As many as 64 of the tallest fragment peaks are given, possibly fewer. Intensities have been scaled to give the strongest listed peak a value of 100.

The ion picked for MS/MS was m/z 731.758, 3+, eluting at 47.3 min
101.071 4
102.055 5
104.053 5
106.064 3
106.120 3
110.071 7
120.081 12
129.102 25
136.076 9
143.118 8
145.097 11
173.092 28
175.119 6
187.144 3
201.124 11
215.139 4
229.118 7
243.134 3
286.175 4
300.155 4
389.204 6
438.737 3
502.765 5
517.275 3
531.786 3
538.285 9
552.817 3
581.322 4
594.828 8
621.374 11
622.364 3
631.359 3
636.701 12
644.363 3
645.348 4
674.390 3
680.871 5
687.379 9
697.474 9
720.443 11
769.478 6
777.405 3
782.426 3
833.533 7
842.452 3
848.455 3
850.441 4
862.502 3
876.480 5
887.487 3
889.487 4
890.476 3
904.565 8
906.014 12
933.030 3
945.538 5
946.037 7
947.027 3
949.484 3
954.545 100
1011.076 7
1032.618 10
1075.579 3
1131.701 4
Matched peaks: imm. Q = 101.071, imm. H = 110.071, imm. F = 120.081, a2 = 145.097, b2 = 173.092, y1 = 175.119, b3 = 286.175, b10++ = 531.786, b11++ = 581.322, y5 = 621.374, y17+++ = 636.701, b12++ = 645.348, y18+++ = 674.390, b13++ = 680.871, y6 = 720.443, y13++ = 769.478, y7 = 833.533, y15++ = 862.502, y8 = 904.565, y16++ = 906.014, y17-H2O++ = 945.538, y17-NH3++ = 946.037, b9 = 949.484, y17++ = 954.545, y18++ = 1011.076, y9 = 1032.618, y10 = 1131.701
Possible peptides:
* TALPSADRHLVQALVFSVLR | 99%
Modified residues: none; Elemental formula: C99H165N29O27; Calculated monoisotopic mass: 2192.2430 Da; Matched intensity: 60%; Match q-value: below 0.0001; Species: Akkermansia muciniphila; Observed mass: 2192.252 Da; Residues the ladder does not order: T1-A2, A6-D7, R8-H9, F16-L19

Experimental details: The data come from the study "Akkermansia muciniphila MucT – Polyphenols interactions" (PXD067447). The specimen is from Akkermansia muciniphila ATCC BAA-835. Sample conditions: strain: MucT (ATCC BAA-835); material: cells; medium: basal medium; treatment: vehicle control; time: 12 h. The proteins had been digested by trypsin. Note that the data were acquired on Orbitrap Exploris 480 with HCD fragmentation.